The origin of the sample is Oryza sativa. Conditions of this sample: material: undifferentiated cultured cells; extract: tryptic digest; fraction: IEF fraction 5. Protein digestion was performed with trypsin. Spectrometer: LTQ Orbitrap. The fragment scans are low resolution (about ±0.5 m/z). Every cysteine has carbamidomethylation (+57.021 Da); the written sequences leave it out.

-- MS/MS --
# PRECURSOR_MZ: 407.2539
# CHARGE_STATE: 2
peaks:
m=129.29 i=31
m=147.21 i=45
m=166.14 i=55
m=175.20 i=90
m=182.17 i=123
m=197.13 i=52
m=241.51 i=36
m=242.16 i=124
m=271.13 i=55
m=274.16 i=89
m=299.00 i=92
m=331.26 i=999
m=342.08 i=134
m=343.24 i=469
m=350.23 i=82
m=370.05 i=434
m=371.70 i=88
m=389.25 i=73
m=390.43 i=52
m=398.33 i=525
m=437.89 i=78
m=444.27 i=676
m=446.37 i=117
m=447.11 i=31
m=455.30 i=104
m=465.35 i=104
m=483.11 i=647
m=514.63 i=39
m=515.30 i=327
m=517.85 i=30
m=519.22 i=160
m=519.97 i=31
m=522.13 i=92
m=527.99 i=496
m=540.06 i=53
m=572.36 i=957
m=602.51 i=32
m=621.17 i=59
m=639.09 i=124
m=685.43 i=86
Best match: AGLGALGVR
Chance of being right: 99%
Modified residues: none
Molecular formula: C35H64N12O10
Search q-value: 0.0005
Order not shown by the fragments: none
Peak assignments: [(175.20, "y1"), (242.16, "b3"), (271.13, "a4"), (274.16, "y2"), (299.00, "b4"), (331.26, "y3"), (343.24, "y7++"), (370.05, "b5"), (371.70, "y8++"), (398.33, "prec-H2O++"), (444.27, "y4"), (455.30, "a6"), (465.35, "b6-H2O"), (515.30, "y5"), (572.36, "y6"), (685.43, "y7")]